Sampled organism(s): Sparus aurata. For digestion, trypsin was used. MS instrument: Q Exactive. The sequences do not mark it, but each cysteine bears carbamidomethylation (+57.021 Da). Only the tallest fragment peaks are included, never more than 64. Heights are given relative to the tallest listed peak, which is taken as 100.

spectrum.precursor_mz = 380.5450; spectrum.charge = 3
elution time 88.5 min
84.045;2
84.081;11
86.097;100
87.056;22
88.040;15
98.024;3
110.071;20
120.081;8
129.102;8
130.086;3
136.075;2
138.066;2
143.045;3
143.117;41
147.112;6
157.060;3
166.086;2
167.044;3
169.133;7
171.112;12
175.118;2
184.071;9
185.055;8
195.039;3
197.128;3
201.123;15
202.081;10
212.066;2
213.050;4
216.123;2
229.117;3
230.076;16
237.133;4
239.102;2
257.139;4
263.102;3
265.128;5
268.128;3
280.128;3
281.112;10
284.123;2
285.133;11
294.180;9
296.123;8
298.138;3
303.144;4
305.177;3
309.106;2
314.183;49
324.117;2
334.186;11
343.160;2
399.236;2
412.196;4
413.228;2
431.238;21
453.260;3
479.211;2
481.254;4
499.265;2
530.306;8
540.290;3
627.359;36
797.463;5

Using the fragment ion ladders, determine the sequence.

A precursor at m/z 380.5450 with charge 3+ means a neutral mass of 1138.613 Da.

Series: y; read from: C-terminus; start: water plus a proton (19.018):
y1 147.112: +128.094 = K
y2 294.180: +147.068 = F
y3 431.238: +137.058 = H
y4 530.306: +99.068 = V
y5 627.359: +97.053 = P
y7 797.463: +170.104 = tentatively A + V, or G + L/I, order unknown
Remainder from the last y ion to MH+: 342.16 = an unread stretch

b-ion ladder, read starting at the N-terminus, from a single proton (1.007):
b2 230.076: +229.069 = tentatively D + N, order unknown
b3 343.160: +113.084 = L/I

Sequence with mass gaps: (229.069 Da)L(170.104 Da)PVHFK. Each L may be isoleucine.

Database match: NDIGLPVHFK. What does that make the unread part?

ND accounts for the 229.069 gap (calc. 229.070).
GL accounts for the 170.104 gap (calc. 170.106).
Whole peptide: calculated 1138.613 Da, measured 1138.613.

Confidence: very high, 99%
Assignments: 84.08 = imm(K-NH3) | 86.10 = imm(L/I) | 87.06 = a1 | 88.04 = imm(D) | 110.07 = imm(H) | 120.08 = imm(F) | 129.10 = y1-H2O | 130.09 = y1-NH3 | 143.12 = int(IG-CO) | 147.11 = y1 | 169.13 = int(PV-CO) | 171.11 = int(IG) | 197.13 = int(PV) | 201.12 = int(DI-CO) | 202.08 = a2 | 212.07 = b2-H2O | 213.05 = b2-NH3 | 216.12 = y3²⁺ | 229.12 = int(DI) | 230.08 = b2 | 237.13 = int(VH) | 257.14 = int(HF-CO) | 285.13 = int(HF) | 294.18 = y2 | 314.18 = y5²⁺ | 334.19 = int(PVH) | 343.16 = b3 | 399.24 = y7²⁺ | 413.23 = y3-H2O | 431.24 = y3 | 481.25 = int(PVHF) | 530.31 = y4 | 627.36 = y5 | 797.46 = y7